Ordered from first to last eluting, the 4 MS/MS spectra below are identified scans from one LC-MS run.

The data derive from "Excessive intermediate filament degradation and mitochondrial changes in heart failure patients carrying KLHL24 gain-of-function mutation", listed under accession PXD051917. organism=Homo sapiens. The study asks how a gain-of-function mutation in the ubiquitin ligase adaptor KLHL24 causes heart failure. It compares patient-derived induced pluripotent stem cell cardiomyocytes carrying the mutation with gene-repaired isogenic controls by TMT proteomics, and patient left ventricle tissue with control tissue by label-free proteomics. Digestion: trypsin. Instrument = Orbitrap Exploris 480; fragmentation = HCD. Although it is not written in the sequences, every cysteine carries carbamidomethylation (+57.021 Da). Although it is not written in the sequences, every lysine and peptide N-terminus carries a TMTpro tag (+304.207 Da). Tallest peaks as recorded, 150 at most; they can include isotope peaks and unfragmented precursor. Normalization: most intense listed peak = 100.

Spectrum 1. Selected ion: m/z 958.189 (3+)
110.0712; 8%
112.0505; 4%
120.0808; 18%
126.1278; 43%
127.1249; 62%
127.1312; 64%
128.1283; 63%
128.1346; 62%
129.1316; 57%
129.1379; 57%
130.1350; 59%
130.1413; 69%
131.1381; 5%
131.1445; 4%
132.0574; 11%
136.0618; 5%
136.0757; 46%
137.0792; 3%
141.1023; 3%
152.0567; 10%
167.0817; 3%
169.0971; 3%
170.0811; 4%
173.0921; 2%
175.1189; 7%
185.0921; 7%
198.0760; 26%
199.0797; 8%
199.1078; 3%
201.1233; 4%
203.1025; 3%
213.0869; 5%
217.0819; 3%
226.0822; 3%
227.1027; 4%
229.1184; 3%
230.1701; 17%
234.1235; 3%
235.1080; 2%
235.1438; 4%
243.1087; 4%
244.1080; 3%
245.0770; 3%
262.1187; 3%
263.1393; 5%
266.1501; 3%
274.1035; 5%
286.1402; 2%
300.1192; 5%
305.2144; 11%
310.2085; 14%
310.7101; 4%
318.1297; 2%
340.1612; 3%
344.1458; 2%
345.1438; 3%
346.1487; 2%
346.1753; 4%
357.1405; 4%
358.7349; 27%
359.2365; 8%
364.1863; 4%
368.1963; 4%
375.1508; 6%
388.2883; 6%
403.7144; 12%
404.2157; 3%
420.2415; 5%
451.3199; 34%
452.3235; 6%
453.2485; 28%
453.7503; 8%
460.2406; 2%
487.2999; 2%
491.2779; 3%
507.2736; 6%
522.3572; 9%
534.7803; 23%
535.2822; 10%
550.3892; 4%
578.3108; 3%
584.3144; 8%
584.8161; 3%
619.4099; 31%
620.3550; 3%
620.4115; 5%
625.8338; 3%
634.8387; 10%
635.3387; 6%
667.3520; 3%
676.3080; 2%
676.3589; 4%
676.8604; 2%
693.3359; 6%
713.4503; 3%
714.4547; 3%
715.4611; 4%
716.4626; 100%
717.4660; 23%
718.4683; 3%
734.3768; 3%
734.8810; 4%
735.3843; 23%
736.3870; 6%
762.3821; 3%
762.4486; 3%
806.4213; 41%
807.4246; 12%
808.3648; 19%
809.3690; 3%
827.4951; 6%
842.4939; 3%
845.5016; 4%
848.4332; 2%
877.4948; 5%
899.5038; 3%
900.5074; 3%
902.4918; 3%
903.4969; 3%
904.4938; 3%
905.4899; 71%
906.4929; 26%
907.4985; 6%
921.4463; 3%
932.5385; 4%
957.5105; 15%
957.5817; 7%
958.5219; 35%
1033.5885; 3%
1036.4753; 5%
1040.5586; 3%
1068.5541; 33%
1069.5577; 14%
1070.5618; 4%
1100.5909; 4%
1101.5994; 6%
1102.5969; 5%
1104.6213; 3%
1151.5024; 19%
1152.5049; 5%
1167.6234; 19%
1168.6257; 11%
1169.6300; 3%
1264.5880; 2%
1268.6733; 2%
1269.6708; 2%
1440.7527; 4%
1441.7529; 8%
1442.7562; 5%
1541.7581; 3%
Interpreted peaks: 126.1278 (tag reporter), 127.1249 (tag reporter), 127.1312 (tag reporter), 128.1283 (tag reporter), 128.1346 (tag reporter), 129.1316 (tag reporter), 129.1379 (tag reporter), 130.1350 (tag reporter), 130.1413 (tag reporter), 131.1381 (tag reporter), 131.1445 (tag reporter), 136.0757 (imm Y), 137.0792 (imm Y M+1), 141.1023 (int. PA-CO), 169.0971 (int. PA), 173.0921 (int. AT), 185.0921 (int. TT-H2O), 199.1078 (int. EP-CO), 201.1233 (int. VT), 203.1025 (int. TT), 217.0819 (int. TN(deam)), 227.1027 (int. EP), 229.1184 (int. DI), 235.1438 (int. VY-CO), 263.1393 (int. VY), 266.1501 (int. PPA), 274.1035 (int. TN(deam)G), 286.1402 (int. DAV), 300.1192 (int. TTN(deam)-H2O), 305.2144 (tag ion), 310.2085 (y3(2+)), 310.7101 (y3(2+) M+1), 318.1297 (int. TTN(deam)), 344.1458 (int. DID), 346.1753 (int. YVT-H2O), 358.7349 (y4(2+)), 359.2365 (y4(2+) M+1), 364.1863 (int. YVT), 375.1508 (int. TTN(deam)G), 451.3199 (y1), 452.3235 (y1 M+1), 507.2736 (b2), 522.3572 (y2), 619.4099 (y3), 620.3550 (b3), 620.4115 (y3 M+1), 716.4626 (y4), 717.4660 (y4 M+1), 718.4683 (y4 M+2), 735.3843 (b4), 736.3870 (b4 M+1), 806.4213 (b5), 807.4246 (b5 M+1), 827.4951 (y5-H2O), 845.5016 (y5), 877.4948 (a6), 905.4899 (b6), 906.4929 (b6 M+1), 907.4985 (b6 M+2), 932.5385 (y6), 1033.5885 (y7), 1040.5586 (a7), 1068.5541 (b7), 1069.5577 (b7 M+1), 1070.5618 (b7 M+2), 1104.6213 (y8), 1167.6234 (b8), 1168.6257 (b8 M+1), 1169.6300 (b8 M+2), 1268.6733 (b9), 1269.6708 (b9 M+1), 1541.7581 (b12)
Candidates:
#1 SDIDAVYVTTN(deam)GIIATSEPPAK at M+1, probable, 90%

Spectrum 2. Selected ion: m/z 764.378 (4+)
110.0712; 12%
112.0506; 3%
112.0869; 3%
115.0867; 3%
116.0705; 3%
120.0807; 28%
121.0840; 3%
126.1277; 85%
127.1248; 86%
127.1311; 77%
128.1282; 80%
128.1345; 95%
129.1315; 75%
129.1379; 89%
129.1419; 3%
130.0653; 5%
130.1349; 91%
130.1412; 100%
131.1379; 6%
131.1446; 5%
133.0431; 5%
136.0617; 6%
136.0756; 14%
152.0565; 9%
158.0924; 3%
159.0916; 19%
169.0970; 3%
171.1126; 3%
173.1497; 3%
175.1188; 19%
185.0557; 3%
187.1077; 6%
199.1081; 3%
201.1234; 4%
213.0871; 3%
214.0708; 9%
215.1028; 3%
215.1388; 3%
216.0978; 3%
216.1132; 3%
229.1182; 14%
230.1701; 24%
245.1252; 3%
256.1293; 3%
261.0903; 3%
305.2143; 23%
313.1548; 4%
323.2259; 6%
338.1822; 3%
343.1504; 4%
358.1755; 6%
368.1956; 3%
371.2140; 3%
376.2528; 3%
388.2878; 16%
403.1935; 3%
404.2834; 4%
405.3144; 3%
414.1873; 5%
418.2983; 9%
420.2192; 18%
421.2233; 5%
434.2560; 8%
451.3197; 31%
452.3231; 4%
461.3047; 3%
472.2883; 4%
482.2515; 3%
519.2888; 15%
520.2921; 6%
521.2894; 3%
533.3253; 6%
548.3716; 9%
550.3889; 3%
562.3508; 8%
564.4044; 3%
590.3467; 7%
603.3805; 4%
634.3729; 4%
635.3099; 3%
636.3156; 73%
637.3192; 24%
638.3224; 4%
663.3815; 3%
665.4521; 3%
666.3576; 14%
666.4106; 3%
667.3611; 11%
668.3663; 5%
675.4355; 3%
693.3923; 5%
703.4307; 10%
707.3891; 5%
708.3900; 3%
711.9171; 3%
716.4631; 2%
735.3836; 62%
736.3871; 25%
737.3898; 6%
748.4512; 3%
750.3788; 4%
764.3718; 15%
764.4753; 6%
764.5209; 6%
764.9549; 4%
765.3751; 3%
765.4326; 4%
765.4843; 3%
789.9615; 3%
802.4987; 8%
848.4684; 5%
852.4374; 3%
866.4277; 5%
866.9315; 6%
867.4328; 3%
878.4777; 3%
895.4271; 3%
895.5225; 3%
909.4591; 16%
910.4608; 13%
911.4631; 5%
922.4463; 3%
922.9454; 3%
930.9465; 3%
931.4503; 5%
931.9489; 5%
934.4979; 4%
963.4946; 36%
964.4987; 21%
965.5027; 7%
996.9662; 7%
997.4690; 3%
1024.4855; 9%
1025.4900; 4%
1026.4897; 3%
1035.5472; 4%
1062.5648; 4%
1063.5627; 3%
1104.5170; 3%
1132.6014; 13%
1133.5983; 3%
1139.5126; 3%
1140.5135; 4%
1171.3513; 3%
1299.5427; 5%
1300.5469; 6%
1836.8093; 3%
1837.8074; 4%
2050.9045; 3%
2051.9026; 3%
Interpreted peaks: 112.0869 (imm R-NH3), 120.0807 (imm F), 121.0840 (imm F M+1), 126.1277 (tag reporter), 127.1248 (tag reporter), 127.1311 (tag reporter), 128.1282 (tag reporter), 128.1345 (tag reporter), 129.1315 (tag reporter), 129.1379 (tag reporter), 129.1419 (tag reporter), 130.1349 (tag reporter), 130.1412 (tag reporter), 131.1379 (tag reporter), 131.1446 (tag reporter), 133.0431 (imm C(cam)), 158.0924 (y1-NH3), 159.0916 (imm W), 175.1188 (y1), 187.1077 (int. DV-CO), 201.1234 (int. ID-CO), 215.1028 (int. DV), 229.1182 (int. ID), 245.1252 (y2-NH3), 261.0903 (int. ME), 305.2143 (tag ion), 403.1935 (y4-NH3), 420.2192 (y4), 421.2233 (y4 M+1), 434.2560 (b1), 519.2888 (y5), 520.2921 (y5 M+1), 562.3508 (int. EK), 636.3156 (b3), 637.3192 (b3 M+1), 638.3224 (b3 M+2), 666.3576 (y6), 667.3611 (y6 M+1), 668.3663 (y6 M+2), 693.3923 (int. MEK), 707.3891 (a4), 708.3900 (a4 M+1), 735.3836 (b4), 736.3871 (b4 M+1), 737.3898 (b4 M+2), 848.4684 (b5), 852.4374 (y7), 866.4277 (y12(2+)), 866.9315 (y12(2+) M+1), 867.4328 (y12(2+) M+2), 909.4591 (y8), 910.4608 (y8 M+1), 911.4631 (y8 M+2), 930.9465 (y13(2+)), 931.4503 (y13(2+) M+1), 931.9489 (y13(2+) M+2), 963.4946 (b6), 964.4987 (b6 M+1), 965.5027 (b6 M+2), 1024.4855 (y9), 1025.4900 (y9 M+1), 1026.4897 (y9 M+2), 1062.5648 (b7), 1063.5627 (b7 M+1), 1139.5126 (y10), 1140.5135 (y10 M+1), 1299.5427 (y11), 1300.5469 (y11 M+1)
Candidates:
#1 ESDVIDVMEKCDDGWFVGTSR at M+1, secure, 99%

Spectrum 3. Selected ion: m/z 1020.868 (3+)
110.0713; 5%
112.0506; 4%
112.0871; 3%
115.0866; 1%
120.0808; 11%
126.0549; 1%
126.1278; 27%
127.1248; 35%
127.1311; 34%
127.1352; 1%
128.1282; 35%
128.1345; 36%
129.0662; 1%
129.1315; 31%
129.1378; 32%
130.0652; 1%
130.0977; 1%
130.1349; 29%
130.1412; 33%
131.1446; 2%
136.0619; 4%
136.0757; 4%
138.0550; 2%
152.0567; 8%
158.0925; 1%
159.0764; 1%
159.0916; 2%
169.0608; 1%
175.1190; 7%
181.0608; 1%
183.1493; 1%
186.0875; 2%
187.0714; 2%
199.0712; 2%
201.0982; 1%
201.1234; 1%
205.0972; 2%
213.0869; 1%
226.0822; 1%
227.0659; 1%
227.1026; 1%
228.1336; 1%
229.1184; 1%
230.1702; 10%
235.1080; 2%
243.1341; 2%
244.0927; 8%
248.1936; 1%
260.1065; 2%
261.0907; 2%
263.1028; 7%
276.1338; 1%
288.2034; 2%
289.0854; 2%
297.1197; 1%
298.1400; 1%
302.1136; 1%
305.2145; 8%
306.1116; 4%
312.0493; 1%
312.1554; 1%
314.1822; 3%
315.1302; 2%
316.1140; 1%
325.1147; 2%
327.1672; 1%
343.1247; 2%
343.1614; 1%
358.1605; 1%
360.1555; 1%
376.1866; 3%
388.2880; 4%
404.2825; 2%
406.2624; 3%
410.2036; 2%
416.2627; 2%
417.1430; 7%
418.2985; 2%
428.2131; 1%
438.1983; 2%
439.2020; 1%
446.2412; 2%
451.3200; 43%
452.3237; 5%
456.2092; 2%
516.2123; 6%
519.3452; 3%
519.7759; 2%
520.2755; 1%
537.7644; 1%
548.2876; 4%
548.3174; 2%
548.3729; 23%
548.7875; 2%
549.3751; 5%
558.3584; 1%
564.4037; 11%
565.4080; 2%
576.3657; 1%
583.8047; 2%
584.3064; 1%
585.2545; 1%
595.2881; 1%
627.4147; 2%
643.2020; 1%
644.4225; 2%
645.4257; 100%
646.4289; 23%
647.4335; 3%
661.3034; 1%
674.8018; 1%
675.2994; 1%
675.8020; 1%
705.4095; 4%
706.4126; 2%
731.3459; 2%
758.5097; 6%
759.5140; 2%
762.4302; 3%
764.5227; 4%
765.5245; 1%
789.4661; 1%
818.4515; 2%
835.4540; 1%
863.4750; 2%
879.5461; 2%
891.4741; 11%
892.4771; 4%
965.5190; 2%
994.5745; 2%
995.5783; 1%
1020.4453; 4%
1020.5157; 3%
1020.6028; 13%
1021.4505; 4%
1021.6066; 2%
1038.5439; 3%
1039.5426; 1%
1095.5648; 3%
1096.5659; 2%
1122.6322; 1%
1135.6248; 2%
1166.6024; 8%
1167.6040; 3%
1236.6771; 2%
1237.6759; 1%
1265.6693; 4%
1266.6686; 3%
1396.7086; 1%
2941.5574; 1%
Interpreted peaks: 120.0808 (imm F), 126.1278 (tag reporter), 127.1248 (tag reporter), 127.1311 (tag reporter), 127.1352 (tag reporter), 128.1282 (tag reporter), 128.1345 (tag reporter), 129.1315 (tag reporter), 129.1378 (tag reporter), 130.1349 (tag reporter), 130.1412 (tag reporter), 131.1446 (tag reporter), 226.0822 (int. GEG-H2O), 228.1336 (int. GAV), 244.0927 (int. GEG), 276.1338 (int. FGA), 297.1197 (int. EGQ-H2O), 305.2145 (tag ion), 315.1302 (int. EGQ), 316.1140 (int. EGE), 360.1555 (int. VME), 406.2624 (b1), 428.2131 (int. EGQL), 451.3200 (y1), 452.3237 (y1 M+1), 519.3452 (b2), 548.3729 (a3), 549.3751 (a3 M+1), 558.3584 (b3-H2O), 564.4037 (y2), 565.4080 (y2 M+1), 576.3657 (b3), 705.4095 (b4), 706.4126 (b4 M+1), 762.4302 (b5), 764.5227 (y4), 765.5245 (y4 M+1), 863.4750 (a6), 879.5461 (y5), 891.4741 (b6), 892.4771 (b6 M+1), 994.5745 (y6), 995.5783 (y6 M+1), 1038.5439 (b7), 1039.5426 (b7 M+1), 1095.5648 (b8), 1096.5659 (b8 M+1), 1122.6322 (y7), 1166.6024 (b9), 1167.6040 (b9 M+1), 1236.6771 (y8), 1237.6759 (a10), 1265.6693 (b10), 1266.6686 (b10 M+1), 1396.7086 (b11)
Candidates:
#1 TLGEGEFGAVMEGQLNQDDSILK at M+1, secure, 99%

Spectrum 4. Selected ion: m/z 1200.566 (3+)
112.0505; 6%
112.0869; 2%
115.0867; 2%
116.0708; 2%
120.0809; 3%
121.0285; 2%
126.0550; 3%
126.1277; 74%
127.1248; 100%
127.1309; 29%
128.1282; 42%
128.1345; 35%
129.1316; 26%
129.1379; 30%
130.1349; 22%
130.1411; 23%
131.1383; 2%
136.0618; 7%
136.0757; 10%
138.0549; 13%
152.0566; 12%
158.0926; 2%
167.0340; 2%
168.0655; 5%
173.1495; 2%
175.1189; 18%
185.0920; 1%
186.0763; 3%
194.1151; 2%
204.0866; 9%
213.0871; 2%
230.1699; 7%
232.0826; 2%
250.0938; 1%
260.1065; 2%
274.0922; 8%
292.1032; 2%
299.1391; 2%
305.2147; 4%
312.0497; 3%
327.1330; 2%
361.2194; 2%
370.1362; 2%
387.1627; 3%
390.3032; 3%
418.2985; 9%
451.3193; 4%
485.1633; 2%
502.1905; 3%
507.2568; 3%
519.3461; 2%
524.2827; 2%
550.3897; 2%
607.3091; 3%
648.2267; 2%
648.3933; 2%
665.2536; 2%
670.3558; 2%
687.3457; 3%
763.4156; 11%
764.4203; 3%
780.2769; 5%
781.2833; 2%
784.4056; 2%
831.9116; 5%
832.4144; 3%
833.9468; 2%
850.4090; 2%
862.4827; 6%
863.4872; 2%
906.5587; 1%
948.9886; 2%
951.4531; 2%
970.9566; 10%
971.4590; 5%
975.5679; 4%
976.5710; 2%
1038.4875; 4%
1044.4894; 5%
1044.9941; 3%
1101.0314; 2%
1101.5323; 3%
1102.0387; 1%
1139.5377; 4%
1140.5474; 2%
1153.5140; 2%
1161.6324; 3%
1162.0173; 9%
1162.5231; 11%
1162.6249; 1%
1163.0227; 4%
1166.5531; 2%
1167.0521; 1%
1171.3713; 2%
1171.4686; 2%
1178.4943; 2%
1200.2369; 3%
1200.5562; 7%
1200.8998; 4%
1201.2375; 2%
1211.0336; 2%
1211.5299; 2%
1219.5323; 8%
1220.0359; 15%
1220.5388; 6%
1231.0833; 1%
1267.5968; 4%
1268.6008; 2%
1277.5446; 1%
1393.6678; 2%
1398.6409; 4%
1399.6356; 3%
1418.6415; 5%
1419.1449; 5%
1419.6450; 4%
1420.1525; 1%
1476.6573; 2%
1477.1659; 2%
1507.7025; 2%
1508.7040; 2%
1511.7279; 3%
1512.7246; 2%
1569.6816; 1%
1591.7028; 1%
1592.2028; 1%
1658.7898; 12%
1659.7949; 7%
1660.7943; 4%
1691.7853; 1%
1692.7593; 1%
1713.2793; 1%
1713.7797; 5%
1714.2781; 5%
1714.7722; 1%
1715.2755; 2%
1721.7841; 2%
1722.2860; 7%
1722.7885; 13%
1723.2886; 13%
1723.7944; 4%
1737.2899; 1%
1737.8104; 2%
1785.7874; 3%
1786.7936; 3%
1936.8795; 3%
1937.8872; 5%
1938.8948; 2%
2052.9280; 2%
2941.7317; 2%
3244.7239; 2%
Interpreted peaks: 112.0869 (imm R-NH3), 120.0809 (imm F), 126.1277 (tag reporter), 127.1248 (tag reporter), 127.1309 (tag reporter), 128.1282 (tag reporter), 128.1345 (tag reporter), 129.1316 (tag reporter), 129.1379 (tag reporter), 130.1349 (tag reporter), 130.1411 (tag reporter), 131.1383 (tag reporter), 136.0757 (imm Y), 158.0926 (y1-NH3), 175.1189 (y1), 260.1065 (int. MQ), 299.1391 (int. YY-CO), 305.2147 (tag ion), 327.1330 (int. YY), 361.2194 (y3), 387.1627 (int. DDR), 390.3032 (a1), 418.2985 (b1), 502.1905 (int. DDRD), 507.2568 (y4-NH3), 519.3461 (b2), 524.2827 (y4), 648.3933 (b3), 687.3457 (y5), 763.4156 (b4), 764.4203 (b4 M+1), 831.9116 (b12(2+)), 832.4144 (b12(2+) M+1), 850.4090 (y6), 862.4827 (b5), 863.4872 (b5 M+1), 951.4531 (y7), 970.9566 (b14(2+)), 971.4590 (b14(2+) M+1), 975.5679 (b6), 976.5710 (b6 M+1), 1038.4875 (y8), 1044.4894 (b15(2+)), 1044.9941 (b15(2+) M+1), 1101.0314 (b16(2+)), 1101.5323 (b16(2+) M+1), 1102.0387 (b16(2+) M+2), 1139.5377 (y9), 1140.5474 (y9 M+1), 1153.5140 (y18-NH3(2+)), 1161.6324 (b8), 1162.0173 (y18(2+)), 1162.5231 (y18(2+) M+1), 1163.0227 (y18(2+) M+2), 1166.5531 (b17(2+)), 1167.0521 (b17(2+) M+1), 1200.2369 (p(3+)), 1219.5323 (y19(2+)), 1220.0359 (y19(2+) M+1), 1220.5388 (y19(2+) M+2), 1267.5968 (y10), 1268.6008 (y10 M+1), 1398.6409 (y11), 1399.6356 (y11 M+1), 1418.6415 (y23(2+)), 1419.1449 (y23(2+) M+1), 1419.6450 (y23(2+) M+2), 1420.1525 (y23(2+) M+3), 1511.7279 (y12), 1512.7246 (y12 M+1), 1658.7898 (y13), 1659.7949 (y13 M+1), 1660.7943 (y13 M+2), 1936.8795 (y15), 1937.8872 (y15 M+1), 1938.8948 (y15 M+2)
Candidates:
#1 LTEDVLADDRDDYDFLMQTSTYYYSVR at M+1, secure, 99%